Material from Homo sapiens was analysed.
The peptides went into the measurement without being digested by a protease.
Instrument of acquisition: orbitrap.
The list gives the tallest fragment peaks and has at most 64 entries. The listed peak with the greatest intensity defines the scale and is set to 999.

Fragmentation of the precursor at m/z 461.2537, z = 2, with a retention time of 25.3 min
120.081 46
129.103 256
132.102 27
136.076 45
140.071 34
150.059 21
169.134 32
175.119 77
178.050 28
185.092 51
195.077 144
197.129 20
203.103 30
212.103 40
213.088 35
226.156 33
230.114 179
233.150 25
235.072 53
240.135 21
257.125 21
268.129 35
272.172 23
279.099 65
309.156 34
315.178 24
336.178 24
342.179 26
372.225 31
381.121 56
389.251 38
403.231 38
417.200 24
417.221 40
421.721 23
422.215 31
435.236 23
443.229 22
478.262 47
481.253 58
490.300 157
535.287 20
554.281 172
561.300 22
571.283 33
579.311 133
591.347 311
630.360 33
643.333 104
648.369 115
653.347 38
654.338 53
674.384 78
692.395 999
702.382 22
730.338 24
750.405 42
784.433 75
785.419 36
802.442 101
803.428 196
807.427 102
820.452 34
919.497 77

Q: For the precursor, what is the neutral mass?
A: The neutral mass is 920.493 Da, from (m/z − 1.00728) × 2.

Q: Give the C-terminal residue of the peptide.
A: L/I = leucine or isoleucine.

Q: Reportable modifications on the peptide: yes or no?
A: No, none.

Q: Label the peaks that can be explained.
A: 132.102 y1, 185.092 int. TT-H2O, 203.103 int. TT, 212.103 b2-H2O, 213.088 b2-NH3, 230.114 b2, 233.150 y2, 336.178 b6-H2O(2+), 372.225 y3-NH3, 389.251 y3, 490.300 y4, 591.347 y5, 674.384 y6-H2O, 692.395 y6, 802.442 y7-H2O, 803.428 y7-NH3, 820.452 y7

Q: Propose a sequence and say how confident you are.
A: TQTTTRTI [firm]

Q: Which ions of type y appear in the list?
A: y1, y2, y3, y4, y5, y6 and y7.